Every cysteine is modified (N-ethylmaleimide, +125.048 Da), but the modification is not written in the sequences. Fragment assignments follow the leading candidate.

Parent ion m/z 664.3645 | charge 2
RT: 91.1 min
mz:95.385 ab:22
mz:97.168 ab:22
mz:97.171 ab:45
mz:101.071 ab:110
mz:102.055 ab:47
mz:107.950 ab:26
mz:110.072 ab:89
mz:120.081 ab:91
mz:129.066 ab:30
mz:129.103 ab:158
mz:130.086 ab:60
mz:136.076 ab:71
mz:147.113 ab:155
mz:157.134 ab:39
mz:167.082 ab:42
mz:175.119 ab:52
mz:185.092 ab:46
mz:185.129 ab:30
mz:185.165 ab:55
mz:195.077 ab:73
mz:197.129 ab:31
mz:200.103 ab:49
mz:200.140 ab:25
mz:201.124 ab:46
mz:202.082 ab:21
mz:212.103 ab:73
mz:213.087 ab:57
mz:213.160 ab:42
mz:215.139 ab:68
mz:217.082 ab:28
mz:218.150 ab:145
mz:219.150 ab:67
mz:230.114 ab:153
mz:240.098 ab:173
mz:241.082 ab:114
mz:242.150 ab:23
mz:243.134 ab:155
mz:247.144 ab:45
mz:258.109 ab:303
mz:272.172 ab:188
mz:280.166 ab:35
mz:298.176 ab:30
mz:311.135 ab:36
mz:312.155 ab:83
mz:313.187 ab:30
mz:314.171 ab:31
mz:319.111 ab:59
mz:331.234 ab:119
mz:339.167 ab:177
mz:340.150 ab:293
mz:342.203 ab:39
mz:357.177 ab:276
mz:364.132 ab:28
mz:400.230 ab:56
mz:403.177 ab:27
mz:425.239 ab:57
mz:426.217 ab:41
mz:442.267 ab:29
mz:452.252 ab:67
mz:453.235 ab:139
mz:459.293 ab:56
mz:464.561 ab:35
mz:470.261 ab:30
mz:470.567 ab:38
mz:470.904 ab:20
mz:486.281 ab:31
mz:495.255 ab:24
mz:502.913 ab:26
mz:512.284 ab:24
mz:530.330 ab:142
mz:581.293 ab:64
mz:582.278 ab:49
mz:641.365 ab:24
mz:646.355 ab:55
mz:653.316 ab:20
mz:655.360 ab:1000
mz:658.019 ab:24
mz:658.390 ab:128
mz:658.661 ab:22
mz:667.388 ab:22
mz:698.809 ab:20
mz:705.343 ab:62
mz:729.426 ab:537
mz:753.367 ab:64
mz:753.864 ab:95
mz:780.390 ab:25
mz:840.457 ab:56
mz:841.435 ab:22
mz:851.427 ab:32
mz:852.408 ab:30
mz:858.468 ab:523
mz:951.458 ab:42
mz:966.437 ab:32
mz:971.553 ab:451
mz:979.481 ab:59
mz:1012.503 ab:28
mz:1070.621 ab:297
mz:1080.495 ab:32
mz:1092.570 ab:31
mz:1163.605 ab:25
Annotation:
- a1, 101.071
- immonium E, 102.055
- y1-H2O, 129.103
- y1-NH3, 130.086
- y1, 147.113
- internal LA-CO, 157.134
- internal LA, 185.129
- internal VL-CO, 185.165
- internal AQ, 200.103
- y2-H2O, 200.140
- y2-NH3, 201.124
- internal VL, 213.160
- internal LE-CO, 215.139
- y2, 218.150
- a2, 230.114
- b2-H2O, 240.098
- b2-NH3, 241.082
- internal QL, 242.150
- internal LE, 243.134
- b2, 258.109
- internal AQL, 313.187
- internal LEA, 314.171
- y3, 331.234
- b3-H2O, 339.167
- b3-NH3, 340.150
- internal EVL, 342.203
- b3, 357.177
- y4-NH3, 442.267
- b4-H2O, 452.252
- b4-NH3, 453.235
- y4, 459.293
- b4, 470.261
- y9²⁺, 486.281
- y5, 530.330
- b5-H2O, 581.293
- b5-NH3, 582.278
- y6-NH3, 641.365
- b6-NH3, 653.316
- precursor-H2O²⁺, 655.360
- y6, 658.390
- y7, 729.426
- b7-H2O, 780.390
- y8-H2O, 840.457
- y8-NH3, 841.435
- b8-H2O, 851.427
- b8-NH3, 852.408
- y8, 858.468
- y9, 971.553
- b9-H2O, 979.481
- y10, 1070.621
- b10-H2O, 1092.570
- b11-H2O, 1163.605
Top candidate: QEVLEAQAQLAK
P(correct): 99%
Next best: n/a
Mods: none
Molecular formula: C57H98N16O20
Theoretical neutral mass: 1326.7143 Da
Intensity explained: 75%
Backbone bonds with an ion: 10 of 11
Protein match: Isoleucine--tRNA ligase, cytoplasmic (IleRS, Q8MSW0)
Residues: 1035-1046
Order not fixed by the main ion series: Q1-E2

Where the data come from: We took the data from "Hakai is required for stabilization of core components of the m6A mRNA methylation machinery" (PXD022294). Species sampled: Drosophila melanogaster. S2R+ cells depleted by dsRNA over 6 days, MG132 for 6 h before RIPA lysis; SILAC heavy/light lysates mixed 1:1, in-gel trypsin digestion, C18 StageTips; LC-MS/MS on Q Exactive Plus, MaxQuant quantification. The sample: strain: S2R+; material: cells; genotype: control knockdown (lacZ dsRNA). For digestion, trypsin was used. The instrument in this experiment was Q Exactive Plus; ions were fragmented by HCD.